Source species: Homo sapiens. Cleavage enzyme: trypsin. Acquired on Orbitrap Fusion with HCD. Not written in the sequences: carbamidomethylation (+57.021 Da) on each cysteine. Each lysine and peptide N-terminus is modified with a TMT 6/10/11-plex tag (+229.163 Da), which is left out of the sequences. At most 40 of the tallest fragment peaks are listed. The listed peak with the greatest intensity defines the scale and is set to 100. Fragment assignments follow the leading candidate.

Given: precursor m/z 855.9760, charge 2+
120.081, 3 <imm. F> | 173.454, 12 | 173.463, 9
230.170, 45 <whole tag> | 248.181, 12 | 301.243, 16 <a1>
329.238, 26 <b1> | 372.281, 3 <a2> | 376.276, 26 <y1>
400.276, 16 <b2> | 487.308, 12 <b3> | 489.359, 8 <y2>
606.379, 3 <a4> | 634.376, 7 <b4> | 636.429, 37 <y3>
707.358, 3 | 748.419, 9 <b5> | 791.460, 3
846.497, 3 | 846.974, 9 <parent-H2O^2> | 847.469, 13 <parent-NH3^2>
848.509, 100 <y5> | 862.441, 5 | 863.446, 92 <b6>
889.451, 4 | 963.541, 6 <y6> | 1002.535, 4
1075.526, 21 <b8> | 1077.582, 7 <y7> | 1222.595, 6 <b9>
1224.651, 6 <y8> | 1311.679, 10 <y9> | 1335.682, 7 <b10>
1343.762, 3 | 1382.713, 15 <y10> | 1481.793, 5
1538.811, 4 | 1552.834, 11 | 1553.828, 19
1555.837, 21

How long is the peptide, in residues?
11 residues in total.

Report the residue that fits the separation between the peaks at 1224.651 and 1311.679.
Gap: 87.028 | Match: serine (S) | Residue mass: 87.032

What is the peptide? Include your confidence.
VASFNDPDFLK - confident

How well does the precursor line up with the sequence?
From the calculated m/z, 855.9770, an error of -1.2 ppm follows.

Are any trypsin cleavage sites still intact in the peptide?
No, none.

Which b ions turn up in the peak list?
b1, b2, b3, b4, b5, b6, b8, b9 and b10.

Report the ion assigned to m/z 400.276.
The m/z 400.276 peak is b2, meaning the first 2 residues (VA), charge 1+.